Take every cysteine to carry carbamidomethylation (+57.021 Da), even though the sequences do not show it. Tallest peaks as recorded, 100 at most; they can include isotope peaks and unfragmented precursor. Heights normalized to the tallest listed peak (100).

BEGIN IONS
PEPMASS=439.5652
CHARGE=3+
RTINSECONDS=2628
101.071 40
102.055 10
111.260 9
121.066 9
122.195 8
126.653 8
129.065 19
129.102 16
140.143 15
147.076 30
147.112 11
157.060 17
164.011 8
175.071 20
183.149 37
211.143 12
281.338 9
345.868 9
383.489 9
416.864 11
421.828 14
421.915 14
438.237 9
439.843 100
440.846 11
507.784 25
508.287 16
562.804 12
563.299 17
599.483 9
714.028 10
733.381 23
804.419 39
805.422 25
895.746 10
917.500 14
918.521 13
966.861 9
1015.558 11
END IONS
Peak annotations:
m/z 101.071: Imm-Q
m/z 102.055: Imm-E
m/z 129.102: y1-H2O
m/z 147.076: a2
m/z 147.112: y1
m/z 157.060: b2-H2O
m/z 175.071: b2
m/z 507.784: y8^2+
m/z 508.287: y8^2+ iso1
m/z 562.804: y9-H2O^2+
m/z 563.299: y9-NH3^2+
m/z 733.381: y5
m/z 804.419: y6
m/z 805.422: y6 iso1
m/z 917.500: y7
Putative IDs: {"SSQPLASK[+114.0429]QEK": "98%"}
Modifications: a diglycine remnant of ubiquitin on K8
Formula: C54H93N17O21
Explained intensity: 46%
Backbone bonds with an ion: 6 of 10
Protein match: High mobility group protein HMG-I/HMG-Y (HMGA1, P17096)
Measured neutral mass: 1315.674 Da
Order taken from the database: S7-E10

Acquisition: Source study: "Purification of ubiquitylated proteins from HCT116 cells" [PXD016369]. Species of origin: Homo sapiens. Sample conditions: strain: HCT116; material: cells; health: colon carcinoma; treatment: untreated; dose: 0 M; time: 0 min; extract: di-Gly peptide enrichment of TUBE-captured ubiquitylated proteins. The proteins had been digested by trypsin. The mass spectrometer used for acquisition was Q Exactive.